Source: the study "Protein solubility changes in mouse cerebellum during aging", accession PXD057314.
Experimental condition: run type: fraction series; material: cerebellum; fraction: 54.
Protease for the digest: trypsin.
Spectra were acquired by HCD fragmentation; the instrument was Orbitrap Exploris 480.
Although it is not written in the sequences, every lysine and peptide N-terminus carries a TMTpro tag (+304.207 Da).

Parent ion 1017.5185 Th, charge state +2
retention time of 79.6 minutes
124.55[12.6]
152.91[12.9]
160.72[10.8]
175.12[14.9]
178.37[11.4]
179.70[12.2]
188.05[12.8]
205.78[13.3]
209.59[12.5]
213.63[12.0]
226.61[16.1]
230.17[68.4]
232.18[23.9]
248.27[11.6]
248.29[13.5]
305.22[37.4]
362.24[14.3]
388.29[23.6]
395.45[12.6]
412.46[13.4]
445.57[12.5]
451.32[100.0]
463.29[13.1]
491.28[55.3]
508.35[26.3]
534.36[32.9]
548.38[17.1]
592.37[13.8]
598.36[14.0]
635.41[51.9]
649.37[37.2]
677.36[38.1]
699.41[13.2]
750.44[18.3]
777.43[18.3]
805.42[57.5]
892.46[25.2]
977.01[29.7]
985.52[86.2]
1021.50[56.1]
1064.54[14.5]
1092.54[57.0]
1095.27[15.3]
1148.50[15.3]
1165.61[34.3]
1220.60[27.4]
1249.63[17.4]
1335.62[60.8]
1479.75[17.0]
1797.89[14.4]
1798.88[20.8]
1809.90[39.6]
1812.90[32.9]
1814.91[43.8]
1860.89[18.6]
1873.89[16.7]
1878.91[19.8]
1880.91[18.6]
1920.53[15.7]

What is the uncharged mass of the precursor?
2033.022 Da = 2 × (m/z − 1.00728).

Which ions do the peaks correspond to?
ion	m/z
y1 +K	451.32
y2 +M(+15.99)	598.36
y3 +T	699.41
b1 +G	362.24
b2 +E	491.28
b3 +W	677.36
b4 +Q	805.42
b5 +S	892.46
b6 +E	1021.50
b7 +A	1092.54
b8 +Q	1220.60
b9 +D	1335.62
y2-CH4SO	534.36
y3-CH4SO	635.41
y4-CH4SO	750.44
y8-CH4SO	1165.61
y10-CH4SO	1479.75
a2	463.29
a3	649.37
a4	777.43
a7	1064.54
precursor-CH4SO++	985.52
intact tag	305.22

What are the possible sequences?
GEWQSEAQDTM(+15.99)K
Confidence: 99%